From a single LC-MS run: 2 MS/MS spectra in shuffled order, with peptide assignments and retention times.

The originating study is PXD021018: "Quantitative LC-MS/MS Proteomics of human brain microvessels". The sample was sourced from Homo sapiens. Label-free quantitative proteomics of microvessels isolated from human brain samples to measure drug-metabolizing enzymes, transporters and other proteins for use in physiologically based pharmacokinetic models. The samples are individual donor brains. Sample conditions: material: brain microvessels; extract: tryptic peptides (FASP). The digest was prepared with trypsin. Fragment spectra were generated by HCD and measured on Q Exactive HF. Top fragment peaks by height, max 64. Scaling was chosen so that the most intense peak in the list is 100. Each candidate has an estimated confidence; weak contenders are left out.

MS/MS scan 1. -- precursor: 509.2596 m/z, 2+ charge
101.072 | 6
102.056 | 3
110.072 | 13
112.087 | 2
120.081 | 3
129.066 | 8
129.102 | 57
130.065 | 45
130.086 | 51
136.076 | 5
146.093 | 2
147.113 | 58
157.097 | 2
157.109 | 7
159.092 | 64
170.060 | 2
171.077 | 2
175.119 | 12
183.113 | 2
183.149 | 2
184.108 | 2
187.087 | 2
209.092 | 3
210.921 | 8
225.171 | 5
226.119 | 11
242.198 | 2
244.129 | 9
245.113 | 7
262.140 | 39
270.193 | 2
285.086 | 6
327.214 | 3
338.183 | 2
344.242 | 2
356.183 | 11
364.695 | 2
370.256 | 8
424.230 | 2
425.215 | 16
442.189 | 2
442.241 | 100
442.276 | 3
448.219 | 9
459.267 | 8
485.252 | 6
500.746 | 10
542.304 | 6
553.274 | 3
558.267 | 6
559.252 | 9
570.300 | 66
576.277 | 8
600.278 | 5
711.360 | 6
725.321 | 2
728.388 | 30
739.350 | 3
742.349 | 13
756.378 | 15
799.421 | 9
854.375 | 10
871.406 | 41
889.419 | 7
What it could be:
1) RIGDQWDK: 99%
Labelled peaks: 442.241 b4; 570.300 b5; 159.092 Imm-W; 147.113 y1; 129.102 y1-H2O; 130.086 y1-NH3; 871.406 b7; 262.140 y2; 728.388 a6; 425.215 b4-NH3; 756.378 b6; 500.746 parent-NH3(2+); 854.375 b7-NH3; 244.129 y2-H2O; 448.219 y3; 559.252 y4-NH3; 576.277 y4; 245.113 y2-NH3; 101.072 Imm-Q; 542.304 a5; 558.267 y4-H2O; 553.274 b5-NH3; 739.350 b6-NH3; 327.214 b3; 112.087 Imm-R-NH3; 242.198 a2; 270.193 b2; 424.230 b4-H2O
RT: 18.9 min

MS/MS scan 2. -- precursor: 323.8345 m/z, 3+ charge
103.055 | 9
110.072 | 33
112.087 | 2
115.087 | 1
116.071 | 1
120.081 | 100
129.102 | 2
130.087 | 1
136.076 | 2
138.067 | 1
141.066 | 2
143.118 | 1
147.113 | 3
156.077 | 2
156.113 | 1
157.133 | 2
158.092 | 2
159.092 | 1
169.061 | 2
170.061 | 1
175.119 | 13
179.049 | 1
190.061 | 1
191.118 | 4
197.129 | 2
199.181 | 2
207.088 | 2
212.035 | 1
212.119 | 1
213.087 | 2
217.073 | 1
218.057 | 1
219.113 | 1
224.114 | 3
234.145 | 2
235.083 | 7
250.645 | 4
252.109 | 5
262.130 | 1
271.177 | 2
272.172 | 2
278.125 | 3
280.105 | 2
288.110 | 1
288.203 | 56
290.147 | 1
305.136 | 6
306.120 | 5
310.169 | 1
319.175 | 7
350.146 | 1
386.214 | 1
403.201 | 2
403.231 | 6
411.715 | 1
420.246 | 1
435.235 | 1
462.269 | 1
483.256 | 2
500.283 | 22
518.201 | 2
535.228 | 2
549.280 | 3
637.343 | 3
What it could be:
1) FANHPDLR: 99%
Labelled peaks: 120.081 Imm-F; 288.203 y2; 110.072 Imm-H; 500.283 y4; 175.119 y1; 319.175 y5(2+); 403.231 y3; 252.109 internal-NH; 250.645 y4(2+); 191.118 a2; 637.343 y5; 224.114 internal-NH-CO; 403.201 y7-NH3(2+); 158.092 y1-NH3; 271.177 y2-NH3; 112.087 Imm-R-NH3; 213.087 internal-PD; 483.256 y4-NH3; 350.146 internal-HPD; 411.715 y7(2+); 310.169 y5-H2O(2+); 219.113 b2
RT: 16.5 min